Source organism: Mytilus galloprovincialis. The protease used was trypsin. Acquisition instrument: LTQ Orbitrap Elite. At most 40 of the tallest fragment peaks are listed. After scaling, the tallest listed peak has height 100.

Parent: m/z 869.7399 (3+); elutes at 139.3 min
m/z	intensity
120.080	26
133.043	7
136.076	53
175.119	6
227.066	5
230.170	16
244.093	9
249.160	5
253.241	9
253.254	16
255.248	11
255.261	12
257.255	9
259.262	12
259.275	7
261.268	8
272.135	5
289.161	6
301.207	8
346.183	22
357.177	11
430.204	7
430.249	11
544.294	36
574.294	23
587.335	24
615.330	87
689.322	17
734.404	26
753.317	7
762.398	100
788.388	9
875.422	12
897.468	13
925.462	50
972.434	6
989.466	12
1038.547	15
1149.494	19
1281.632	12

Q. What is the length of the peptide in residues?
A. Peptide length = 20 residues.

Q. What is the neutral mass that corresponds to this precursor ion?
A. It comes to 2606.198 Da, via (m/z − 1.00728) × 3.

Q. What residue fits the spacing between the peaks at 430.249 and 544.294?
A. The match is asparagine (N): gap 114.045, residue mass 114.043.

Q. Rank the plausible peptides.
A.
- (tmt)-AENAFYLQDIC(cam)NSVDTTM(ox)NR, very strong

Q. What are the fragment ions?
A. y1 175.119, y2 289.161, y6 753.317, b1 301.207, b2 430.249, b3 544.294, b4 615.330, b5 762.398, b6 925.462, b7 1038.547, b9 1281.632, y2-NH3 272.135, y5-CH4SO 574.294, y6-CH4SO 689.322, y7-CH4SO 788.388, y8-CH4SO 875.422, y9-CH4SO 989.466, y10-CH4SO 1149.494, a4 587.335, a5 734.404, a6 897.468, internal EN 244.093, internal LQD 357.177, imm. F 120.080, imm. C(cam) 133.043, imm. Y 136.076, intact tag 230.170

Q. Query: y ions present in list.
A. y1, y2 and y6.